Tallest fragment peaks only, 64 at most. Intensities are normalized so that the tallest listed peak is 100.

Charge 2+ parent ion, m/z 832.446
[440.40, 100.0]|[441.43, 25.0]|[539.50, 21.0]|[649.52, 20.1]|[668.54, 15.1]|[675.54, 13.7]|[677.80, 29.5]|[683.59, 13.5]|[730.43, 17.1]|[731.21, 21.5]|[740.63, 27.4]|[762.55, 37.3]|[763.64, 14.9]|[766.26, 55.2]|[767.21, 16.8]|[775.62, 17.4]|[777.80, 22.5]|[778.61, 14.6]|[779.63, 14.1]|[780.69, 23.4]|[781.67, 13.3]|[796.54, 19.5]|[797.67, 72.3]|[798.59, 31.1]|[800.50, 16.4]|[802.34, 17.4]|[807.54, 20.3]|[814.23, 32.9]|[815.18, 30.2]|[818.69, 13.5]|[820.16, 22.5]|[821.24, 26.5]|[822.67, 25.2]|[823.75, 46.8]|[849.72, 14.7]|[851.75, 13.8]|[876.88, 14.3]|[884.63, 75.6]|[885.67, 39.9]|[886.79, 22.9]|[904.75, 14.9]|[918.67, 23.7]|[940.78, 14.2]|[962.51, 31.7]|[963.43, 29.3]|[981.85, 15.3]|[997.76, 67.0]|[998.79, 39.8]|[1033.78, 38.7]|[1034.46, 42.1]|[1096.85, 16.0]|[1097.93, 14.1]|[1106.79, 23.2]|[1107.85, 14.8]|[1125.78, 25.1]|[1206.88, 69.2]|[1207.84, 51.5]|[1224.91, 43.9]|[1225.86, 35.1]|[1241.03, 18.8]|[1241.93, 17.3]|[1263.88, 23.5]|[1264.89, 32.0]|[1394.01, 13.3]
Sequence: YFIGSVLSGGGSVPAPR 99%
Modifications: none
Molecular formula: C76H118N20O22
Intensity explained: 47%
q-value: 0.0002
Neutral mass: 1662.877 Da
Peaks accounted for:
y4: 440.40
y5: 539.50
y7: 683.59
y8: 740.63
y9: 797.67
y10: 884.63
y11: 997.76
y12: 1096.85
y15 2+: 677.80
b7: 780.69
b12: 1125.78
b13: 1224.91
b6-H2O: 649.52
b7-H2O: 762.55
b8-H2O: 849.72
parent-H2O 2+: 823.75
y4 iso1: 441.43
b7-H2O iso1: 763.64
b7 iso1: 781.67
y9 iso1: 798.59
y10 iso1: 885.67
y11 iso1: 998.79
y12 iso1: 1097.93
b13 iso1: 1225.86

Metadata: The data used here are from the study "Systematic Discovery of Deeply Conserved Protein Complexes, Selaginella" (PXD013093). Origin (species): Selaginella moellendorffii. The sample: run type: fraction series; material: green tissue; extract: native protein extract, size exclusion chromatography; fraction: SEC fraction 23. Enzyme: trypsin. These spectra were measured on Orbitrap Fusion Lumos. Fragment m/z values are accurate only to about 0.5.